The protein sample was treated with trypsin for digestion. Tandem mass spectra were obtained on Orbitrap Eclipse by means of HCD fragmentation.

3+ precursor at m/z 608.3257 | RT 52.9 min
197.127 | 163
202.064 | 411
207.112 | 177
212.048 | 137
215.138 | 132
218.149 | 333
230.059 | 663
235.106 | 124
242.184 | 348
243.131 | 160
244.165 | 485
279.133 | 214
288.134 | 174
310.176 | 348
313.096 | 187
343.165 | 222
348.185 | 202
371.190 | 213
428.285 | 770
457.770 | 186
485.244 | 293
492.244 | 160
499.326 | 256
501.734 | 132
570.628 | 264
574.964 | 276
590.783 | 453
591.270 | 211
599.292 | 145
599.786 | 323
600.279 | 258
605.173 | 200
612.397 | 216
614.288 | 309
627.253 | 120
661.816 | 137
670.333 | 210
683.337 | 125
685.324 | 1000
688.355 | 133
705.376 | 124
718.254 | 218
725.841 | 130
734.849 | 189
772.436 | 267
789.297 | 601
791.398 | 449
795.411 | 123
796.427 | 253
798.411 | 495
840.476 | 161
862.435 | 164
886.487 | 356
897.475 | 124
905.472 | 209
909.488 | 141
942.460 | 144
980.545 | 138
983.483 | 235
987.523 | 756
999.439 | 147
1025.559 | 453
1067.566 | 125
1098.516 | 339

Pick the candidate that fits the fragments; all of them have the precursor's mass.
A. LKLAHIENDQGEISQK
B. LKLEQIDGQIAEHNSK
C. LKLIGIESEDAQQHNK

Choice B, LKLEQIDGQIAEHNSK. A count of matched b and y ions gives 3 for A, 17 for B and 3 for C.

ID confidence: very strong, 99%
Marked peaks: 242.184 is b(2)+; 243.131 is y(4)++; 343.165 is y(6)++; 348.185 is y(3)+; 371.190 is int(LEQ); 485.244 is y(4)+; 492.244 is y(9)++; 570.628 is y(15)+++; 614.288 is y(5)+; 661.816 is y(12)-NH3++; 670.333 is y(12)++; 685.324 is y(6)+; 725.841 is y(13)-H2O++; 734.849 is y(13)++; 791.398 is y(14)++; 795.411 is b(14)++; 798.411 is y(7)+; 840.476 is b(7)+; 983.483 is y(9)+; 1025.559 is b(9)+; 1098.516 is y(10)+